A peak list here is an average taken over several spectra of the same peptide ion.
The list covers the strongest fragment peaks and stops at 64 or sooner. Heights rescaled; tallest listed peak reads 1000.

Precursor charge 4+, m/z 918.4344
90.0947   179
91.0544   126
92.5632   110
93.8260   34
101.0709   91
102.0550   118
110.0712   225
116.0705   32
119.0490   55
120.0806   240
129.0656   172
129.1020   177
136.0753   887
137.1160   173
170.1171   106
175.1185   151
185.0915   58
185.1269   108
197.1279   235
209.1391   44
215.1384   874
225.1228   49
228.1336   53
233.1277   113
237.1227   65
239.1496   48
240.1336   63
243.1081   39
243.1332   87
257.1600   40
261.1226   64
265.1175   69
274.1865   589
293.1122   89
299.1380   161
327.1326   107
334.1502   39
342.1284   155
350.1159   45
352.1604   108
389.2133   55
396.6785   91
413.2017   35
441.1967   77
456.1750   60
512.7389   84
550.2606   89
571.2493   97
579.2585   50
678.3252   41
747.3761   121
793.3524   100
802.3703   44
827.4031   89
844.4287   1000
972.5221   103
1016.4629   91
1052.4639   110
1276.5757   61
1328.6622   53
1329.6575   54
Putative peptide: EIPDEVHVDPYLCTYYYEINNQKPPFNDVR
Conf.: 0.90
Modified residues: none
Molecular formula: C167H240N40O52S
Share of listed intensity explained: 72%
Bond coverage: 8 of 29
Peak identities:
- 175.1185: y1
- 274.1865: y2
- 389.2133: y3
- 747.3761: y6
- 844.4287: y7
- 972.5221: y8
- 1328.6622: y11
- 243.1332: b2
- 257.1600: y2-NH3
- 827.4031: y7-NH3
- 225.1228: b2-H2O
- 802.3703: b7-H2O
- 1016.4629: b9-H2O
- 1276.5757: b11-H2O
- 102.0550: a1
- 215.1384: a2
- 228.1336: internal-IN
- 233.1277: internal-PY-CO
- 237.1227: internal-TY-CO
- 243.1081: internal-NQ
- 261.1226: internal-PY
- 265.1175: internal-TY
- 293.1122: internal-YE
- 299.1380: internal-YY-CO
- 327.1326: internal-YY
- 342.1284: internal-PDE
- 352.1604: internal-HVD
- 441.1967: internal-PDEV
- 456.1750: internal-YYE
- 571.2493: internal-PPFND
- 101.0709: imm Q
- 110.0712: imm H
- 120.0806: imm F
- 136.0753: imm Y
- 1329.6575: y11 isotope

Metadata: The origin of the sample is Escherichia coli. Peptide fragmentation: HCD.